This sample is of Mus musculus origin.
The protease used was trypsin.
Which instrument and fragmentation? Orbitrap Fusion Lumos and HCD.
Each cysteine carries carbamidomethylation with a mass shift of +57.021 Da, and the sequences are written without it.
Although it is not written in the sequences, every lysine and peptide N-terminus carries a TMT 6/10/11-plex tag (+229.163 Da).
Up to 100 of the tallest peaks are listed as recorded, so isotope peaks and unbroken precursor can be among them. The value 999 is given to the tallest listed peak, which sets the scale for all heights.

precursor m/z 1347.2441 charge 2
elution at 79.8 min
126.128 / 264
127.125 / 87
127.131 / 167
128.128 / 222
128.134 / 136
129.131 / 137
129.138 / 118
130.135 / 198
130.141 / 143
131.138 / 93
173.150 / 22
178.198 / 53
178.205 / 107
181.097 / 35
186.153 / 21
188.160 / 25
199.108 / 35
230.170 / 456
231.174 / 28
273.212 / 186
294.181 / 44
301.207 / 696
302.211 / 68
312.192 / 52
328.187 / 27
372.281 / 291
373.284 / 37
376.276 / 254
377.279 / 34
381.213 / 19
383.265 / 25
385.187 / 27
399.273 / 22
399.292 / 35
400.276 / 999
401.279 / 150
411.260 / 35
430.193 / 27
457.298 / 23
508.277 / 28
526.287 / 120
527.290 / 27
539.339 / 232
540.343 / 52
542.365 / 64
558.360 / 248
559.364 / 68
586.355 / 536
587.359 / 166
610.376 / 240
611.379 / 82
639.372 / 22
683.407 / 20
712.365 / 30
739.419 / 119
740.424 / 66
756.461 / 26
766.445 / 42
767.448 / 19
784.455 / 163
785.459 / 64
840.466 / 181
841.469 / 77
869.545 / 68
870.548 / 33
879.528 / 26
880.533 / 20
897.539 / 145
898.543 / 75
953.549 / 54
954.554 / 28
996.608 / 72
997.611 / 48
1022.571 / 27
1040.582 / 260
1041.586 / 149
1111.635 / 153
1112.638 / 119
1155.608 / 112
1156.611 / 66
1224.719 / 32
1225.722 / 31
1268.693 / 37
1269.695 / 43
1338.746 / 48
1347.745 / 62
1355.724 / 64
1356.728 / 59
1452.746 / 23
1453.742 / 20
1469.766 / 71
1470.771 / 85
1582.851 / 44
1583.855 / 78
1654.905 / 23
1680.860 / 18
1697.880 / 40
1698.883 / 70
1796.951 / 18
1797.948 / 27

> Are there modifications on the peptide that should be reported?
Nope.

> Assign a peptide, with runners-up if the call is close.
AVWPTLVDINSLDSLTEAYK, 99%

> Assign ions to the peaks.
reporter ion 126.128; reporter ion 127.125; reporter ion 127.131; reporter ion 128.128; reporter ion 128.134; reporter ion 129.131; reporter ion 129.138; reporter ion 130.135; reporter ion 130.141; reporter ion 131.138; int(PT-H2O) 181.097; int(PT) 199.108; cleaved tag 230.170; cleaved tag 13C 231.174; a1 273.212; int(PTL-H2O) 294.181; b1 301.207; b1 13C 302.211; int(PTL) 312.192; int(LVD) 328.187; a2 372.281; a2 13C 373.284; y1 376.276; y1 13C 377.279; int(WPT) 385.187; b2 400.276; b2 13C 401.279; int(PTLV) 411.260; int(DINS) 430.193; int(PTLVD) 526.287; int(PTLVD) 13C 527.290; y2 539.339; y2 13C 540.343; a3 558.360; a3 13C 559.364; b3 586.355; b3 13C 587.359; y3 610.376; y3 13C 611.379; int(PTLVDI) 639.372; b4 683.407; y4 739.419; y4 13C 740.424; a5 756.461; b5-H2O 766.445; b5-H2O 13C 767.448; b5 784.455; b5 13C 785.459; y5 840.466; y5 13C 841.469; a6 869.545; a6 13C 870.548; b6-H2O 879.528; b6-H2O 13C 880.533; b6 897.539; b6 13C 898.543; y6 953.549; y6 13C 954.554; b7 996.608; b7 13C 997.611; y7-H2O 1022.571; y7 1040.582; y7 13C 1041.586; b8 1111.635; b8 13C 1112.638; y8 1155.608; y8 13C 1156.611; b9 1224.719; b9 13C 1225.722; y9 1268.693; y9 13C 1269.695; y10 1355.724; y10 13C 1356.728; y11-NH3 1452.746; y11-NH3 13C 1453.742; y11 1469.766; y11 13C 1470.771; y12 1582.851; y12 13C 1583.855; y13-NH3 1680.860; y13 1697.880; y13 13C 1698.883; y14 1796.951; y14 13C 1797.948

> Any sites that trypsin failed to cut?
Missed sites: 0.

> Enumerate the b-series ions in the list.
b1, b2, b3, b4, b5, b6, b7, b8 and b9.

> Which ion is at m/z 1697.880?
m/z 1697.880 is assigned as y13, that is, the last 13 residues (DINSLDSLTEAYK), charge 1+.